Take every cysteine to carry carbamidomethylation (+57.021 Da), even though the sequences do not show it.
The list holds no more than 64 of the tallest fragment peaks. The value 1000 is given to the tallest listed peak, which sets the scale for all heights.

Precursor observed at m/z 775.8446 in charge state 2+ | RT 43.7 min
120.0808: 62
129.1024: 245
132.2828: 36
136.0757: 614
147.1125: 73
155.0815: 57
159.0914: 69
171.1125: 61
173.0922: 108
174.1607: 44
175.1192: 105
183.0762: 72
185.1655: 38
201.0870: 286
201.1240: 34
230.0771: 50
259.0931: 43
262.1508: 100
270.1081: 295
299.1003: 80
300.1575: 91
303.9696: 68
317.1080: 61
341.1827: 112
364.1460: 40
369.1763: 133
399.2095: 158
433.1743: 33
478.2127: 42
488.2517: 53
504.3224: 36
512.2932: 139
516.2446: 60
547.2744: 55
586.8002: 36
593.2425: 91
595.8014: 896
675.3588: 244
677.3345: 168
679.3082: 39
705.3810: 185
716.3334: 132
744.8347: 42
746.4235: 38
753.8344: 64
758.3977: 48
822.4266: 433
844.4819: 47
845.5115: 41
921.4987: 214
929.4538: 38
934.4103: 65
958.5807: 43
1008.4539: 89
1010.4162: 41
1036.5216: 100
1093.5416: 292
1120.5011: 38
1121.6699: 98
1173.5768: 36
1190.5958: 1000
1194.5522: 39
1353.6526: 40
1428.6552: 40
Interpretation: LGEMWNNLN[+0.9840]DSEK
Certainty: 75%
Lower-ranked matches: nothing close
Precursor neutral mass: 1549.675 Da
Fragment annotation:
120.0808: 62 ?
129.1024: 245 y1-18
132.2828: 36 ?
136.0757: 614 ?
147.1125: 73 y1
155.0815: 57 ?
159.0914: 69 imm W
171.1125: 61 b2
173.0922: 108 ?
174.1607: 44 ?
175.1192: 105 ?
183.0762: 72 ?
185.1655: 38 ?
201.0870: 286 ?
201.1240: 34 ?
230.0771: 50 ?
259.0931: 43 ?
262.1508: 100 ?
270.1081: 295 ?
299.1003: 80 ?
300.1575: 91 b3
303.9696: 68 ?
317.1080: 61 ?
341.1827: 112 ?
364.1460: 40 ?
369.1763: 133 ?
399.2095: 158 ?
433.1743: 33 ?
478.2127: 42 y4
488.2517: 53 ?
504.3224: 36 ?
512.2932: 139 ?
516.2446: 60 ?
547.2744: 55 ?
586.8002: 36 ?
593.2425: 91 y5
595.8014: 896 ?
675.3588: 244 ?
677.3345: 168 ?
679.3082: 39 ?
705.3810: 185 ?
716.3334: 132 ?
744.8347: 42 ?
746.4235: 38 ?
753.8344: 64 ?
758.3977: 48 ?
822.4266: 433 ?
844.4819: 47 ?
845.5115: 41 ?
921.4987: 214 ?
929.4538: 38 ?
934.4103: 65 y8
958.5807: 43 ?
1008.4539: 89 ?
1010.4162: 41 ?
1036.5216: 100 ?
1093.5416: 292 ?
1120.5011: 38 y9
1121.6699: 98 ?
1173.5768: 36 ?
1190.5958: 1000 ?
1194.5522: 39 ?
1353.6526: 40 ?
1428.6552: 40 ?

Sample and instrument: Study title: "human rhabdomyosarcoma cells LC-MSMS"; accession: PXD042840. The sample was prepared from Homo sapiens. Experimental condition: run type: blank. Proteolytic enzyme: trypsin. MS/MS on Q Exactive HF, fragmentation by HCD.